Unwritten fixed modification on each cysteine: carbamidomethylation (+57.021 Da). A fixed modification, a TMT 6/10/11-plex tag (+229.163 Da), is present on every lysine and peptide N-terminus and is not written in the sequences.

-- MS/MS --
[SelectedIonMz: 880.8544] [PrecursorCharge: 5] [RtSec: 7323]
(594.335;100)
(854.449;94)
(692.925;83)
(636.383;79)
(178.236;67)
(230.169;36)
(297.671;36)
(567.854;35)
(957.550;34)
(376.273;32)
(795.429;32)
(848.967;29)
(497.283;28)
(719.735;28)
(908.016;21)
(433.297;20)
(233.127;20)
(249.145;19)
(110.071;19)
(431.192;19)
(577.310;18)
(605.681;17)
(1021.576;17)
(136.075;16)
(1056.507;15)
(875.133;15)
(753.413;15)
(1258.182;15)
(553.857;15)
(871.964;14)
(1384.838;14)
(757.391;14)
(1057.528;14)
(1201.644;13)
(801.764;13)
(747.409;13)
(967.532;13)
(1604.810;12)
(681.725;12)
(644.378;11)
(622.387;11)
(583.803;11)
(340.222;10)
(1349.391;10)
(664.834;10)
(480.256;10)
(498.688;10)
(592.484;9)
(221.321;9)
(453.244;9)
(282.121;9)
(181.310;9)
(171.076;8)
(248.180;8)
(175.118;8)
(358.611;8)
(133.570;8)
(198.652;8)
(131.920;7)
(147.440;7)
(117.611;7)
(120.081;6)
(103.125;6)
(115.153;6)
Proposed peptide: EKPAIHHIPGFEVQDTSGILEESEDTDLPYPPPQR (90%)
PTMs: only the fixed ones | Precursor mass error: -0.5 ppm | Matched intensity: 61% | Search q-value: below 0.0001 | Protein's organism: Felis catus | Neutral mass: 4399.236 Da | Order taken from the database: E1-H6, P9-E12, S17-G18, L20-D27, P32-Q34
Fragment ions:
ion	m/z
imm(H)	110.071
imm(F)	120.081
imm(Y)	136.075
y1+	175.118
tag ion	230.169
y4++	249.145
y5++	297.671
int(PGFE)	431.192
y4-NH3+	480.256
y4+	497.283
b6++	567.854
y5-NH3+	577.310
y5+	594.335
b12+++	605.681
b7++	636.383
b8++	692.925
b15+++	719.735
b16+++	753.413
y6+	757.391
y7+	854.449
b12++	908.016
b13++	957.550
y8+	967.532
b14++	1021.576
b18++	1201.644
b19++	1258.182
b8+	1384.838

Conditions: Origin (species): Felis catus. Experimental condition: material: kidney cortex. Protease: trypsin. The instrument in this experiment was Orbitrap Fusion Lumos.